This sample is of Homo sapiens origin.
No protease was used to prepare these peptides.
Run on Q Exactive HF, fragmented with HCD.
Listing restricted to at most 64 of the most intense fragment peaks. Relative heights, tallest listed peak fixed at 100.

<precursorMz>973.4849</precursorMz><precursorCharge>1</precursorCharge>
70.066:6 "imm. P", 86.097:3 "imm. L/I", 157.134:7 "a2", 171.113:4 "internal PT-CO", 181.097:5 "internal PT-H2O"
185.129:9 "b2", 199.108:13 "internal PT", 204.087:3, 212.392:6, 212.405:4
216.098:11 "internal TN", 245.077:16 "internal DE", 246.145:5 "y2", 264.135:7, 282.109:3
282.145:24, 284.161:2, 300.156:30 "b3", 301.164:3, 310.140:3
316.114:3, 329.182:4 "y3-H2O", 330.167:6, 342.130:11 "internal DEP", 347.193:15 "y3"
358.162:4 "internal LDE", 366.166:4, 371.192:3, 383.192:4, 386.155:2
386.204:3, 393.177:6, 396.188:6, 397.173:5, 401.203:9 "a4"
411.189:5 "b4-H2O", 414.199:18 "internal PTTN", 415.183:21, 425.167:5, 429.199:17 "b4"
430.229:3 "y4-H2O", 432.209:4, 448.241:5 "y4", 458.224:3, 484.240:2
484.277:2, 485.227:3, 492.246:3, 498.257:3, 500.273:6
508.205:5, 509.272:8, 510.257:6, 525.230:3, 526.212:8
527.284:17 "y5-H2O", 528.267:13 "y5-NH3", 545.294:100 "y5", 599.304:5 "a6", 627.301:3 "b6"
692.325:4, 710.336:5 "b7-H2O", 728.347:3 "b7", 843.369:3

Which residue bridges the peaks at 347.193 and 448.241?
The gap amounts to 101.048; the matching residue is threonine (T) at residue mass 101.048.

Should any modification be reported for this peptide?
No modifications to list.

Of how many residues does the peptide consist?
Its length is 9 residues.

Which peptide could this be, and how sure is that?
1. ALDEPTTNL: 0.99

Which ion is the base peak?
The identity of the m/z 545.294 peak is y5: the last 5 residues (PTTNL), charge 1+.